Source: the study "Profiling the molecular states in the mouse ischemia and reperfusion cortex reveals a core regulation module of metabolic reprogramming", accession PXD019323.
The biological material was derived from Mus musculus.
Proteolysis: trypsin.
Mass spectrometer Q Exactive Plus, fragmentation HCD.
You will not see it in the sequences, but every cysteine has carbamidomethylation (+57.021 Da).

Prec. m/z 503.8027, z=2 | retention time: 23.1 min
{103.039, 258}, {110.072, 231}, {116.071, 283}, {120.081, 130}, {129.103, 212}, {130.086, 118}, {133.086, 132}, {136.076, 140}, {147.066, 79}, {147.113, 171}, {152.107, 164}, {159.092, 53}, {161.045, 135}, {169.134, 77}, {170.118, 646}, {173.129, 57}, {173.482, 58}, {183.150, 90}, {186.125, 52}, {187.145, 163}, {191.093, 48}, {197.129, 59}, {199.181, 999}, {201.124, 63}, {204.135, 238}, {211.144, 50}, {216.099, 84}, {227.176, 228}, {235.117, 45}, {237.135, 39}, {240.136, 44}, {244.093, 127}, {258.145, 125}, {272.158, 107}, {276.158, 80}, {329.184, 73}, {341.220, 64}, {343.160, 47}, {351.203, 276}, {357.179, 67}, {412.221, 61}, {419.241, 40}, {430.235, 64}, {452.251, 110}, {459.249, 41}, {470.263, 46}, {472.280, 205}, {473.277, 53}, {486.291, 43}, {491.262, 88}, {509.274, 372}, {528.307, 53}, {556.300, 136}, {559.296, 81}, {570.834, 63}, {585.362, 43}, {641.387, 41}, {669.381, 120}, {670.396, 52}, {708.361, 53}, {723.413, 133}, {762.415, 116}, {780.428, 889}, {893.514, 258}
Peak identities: [(147.113, "y1"), (204.135, "y2"), (351.203, "y3"), (452.251, "y4"), (509.274, "y5"), (723.413, "y6"), (780.428, "y7"), (893.514, "y8"), (227.176, "b2"), (129.103, "y1-H2O"), (130.086, "y1-NH3"), (186.125, "y2-H2O"), (491.262, "y5-H2O"), (762.415, "y7-H2O"), (199.181, "a2"), (329.184, "internal GK(+86.04)G"), (120.081, "immonium F")]
Leading candidate: LLGK(+86.04)GTFGK
Certainty: 90%
Next best: none found
Mods: hydroxyisobutyrylation on K4
Calculated mass: 1005.5859 Da
Observed mass: 1005.591 Da
Stretches of unproven order: none